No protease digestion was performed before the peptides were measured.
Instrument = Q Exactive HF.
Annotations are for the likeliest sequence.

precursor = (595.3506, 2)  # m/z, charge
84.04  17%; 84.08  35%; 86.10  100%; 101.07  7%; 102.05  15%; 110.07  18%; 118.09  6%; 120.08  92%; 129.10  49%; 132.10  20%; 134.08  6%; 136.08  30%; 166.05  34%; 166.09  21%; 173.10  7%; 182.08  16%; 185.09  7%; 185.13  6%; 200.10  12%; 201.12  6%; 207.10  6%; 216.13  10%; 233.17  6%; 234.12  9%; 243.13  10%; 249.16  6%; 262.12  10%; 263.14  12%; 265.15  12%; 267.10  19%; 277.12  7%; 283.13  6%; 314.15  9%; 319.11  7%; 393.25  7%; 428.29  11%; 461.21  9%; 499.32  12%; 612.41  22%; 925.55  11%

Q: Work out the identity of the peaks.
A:
- 118.09: y1
- 265.15: y2
- 216.13: b2
- 428.29: b4
- 499.32: b5
- 612.41: b6
- 925.55: b9
- 314.15: AQN internal
- 461.21: AQNF internal
- 84.04: immonium Q-NH3
- 84.08: immonium K-NH3
- 86.10: immonium L/I
- 101.07: immonium Q
- 120.08: immonium F

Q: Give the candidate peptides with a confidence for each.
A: {"SKVLAIAQNFV": "99%"}

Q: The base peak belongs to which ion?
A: It is immonium L/I at m/z 86.10: the immonium ion of leucine or isoleucine.

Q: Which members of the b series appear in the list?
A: b2, b4, b5, b6 and b9.

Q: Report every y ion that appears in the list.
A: y1 and y2.